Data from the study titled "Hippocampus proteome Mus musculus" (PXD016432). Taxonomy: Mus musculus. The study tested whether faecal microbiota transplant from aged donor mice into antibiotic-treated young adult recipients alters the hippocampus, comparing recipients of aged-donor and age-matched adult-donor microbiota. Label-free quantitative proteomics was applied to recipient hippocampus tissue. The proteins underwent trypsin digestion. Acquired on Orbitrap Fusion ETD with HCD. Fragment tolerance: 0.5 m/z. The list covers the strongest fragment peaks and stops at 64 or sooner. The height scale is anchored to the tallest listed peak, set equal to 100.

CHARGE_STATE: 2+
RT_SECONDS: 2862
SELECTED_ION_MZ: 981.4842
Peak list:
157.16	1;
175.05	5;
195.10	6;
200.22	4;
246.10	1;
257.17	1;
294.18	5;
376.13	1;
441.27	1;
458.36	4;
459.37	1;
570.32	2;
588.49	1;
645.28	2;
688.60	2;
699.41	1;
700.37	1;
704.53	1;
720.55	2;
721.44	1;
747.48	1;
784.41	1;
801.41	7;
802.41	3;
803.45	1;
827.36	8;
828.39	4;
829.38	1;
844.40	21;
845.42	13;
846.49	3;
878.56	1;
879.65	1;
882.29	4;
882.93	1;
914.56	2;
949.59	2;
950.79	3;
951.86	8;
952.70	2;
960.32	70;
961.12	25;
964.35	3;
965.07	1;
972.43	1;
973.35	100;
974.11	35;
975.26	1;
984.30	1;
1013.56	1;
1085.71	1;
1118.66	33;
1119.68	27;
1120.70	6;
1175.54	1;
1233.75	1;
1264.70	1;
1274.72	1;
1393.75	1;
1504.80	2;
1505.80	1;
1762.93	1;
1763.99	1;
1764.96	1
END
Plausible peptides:
1. [Carbamyl]-RPSANC[Carbamidomethyl]DPYAVTEAIVR	85%
Modified residues: carbamylation on the N-terminus and carbamidomethylation on C6; Chemical formula: C82H132N26O28S; Monoisotopic mass: 1960.9425 Da; Precursor error: +5.8 ppm; Explained intensity: 50%; Backbone bonds with an ion: 5 of 16; Observed mass: 1960.954 Da; Order not shown by the fragments: P2-D7, P8-A10, V11-E13, A14-V16
Peak assignments: {"175.05": "y1", "200.22": "b1", "458.36": "y4", "459.37": "y4 13C", "827.36": "b7-NH3", "828.39": "b7-NH3 13C", "844.40": "b7", "845.42": "b7 13C", "882.29": "y16++", "973.35": "prec-NH3++", "1118.66": "y10", "1119.68": "y10 13C", "1175.54": "b10"}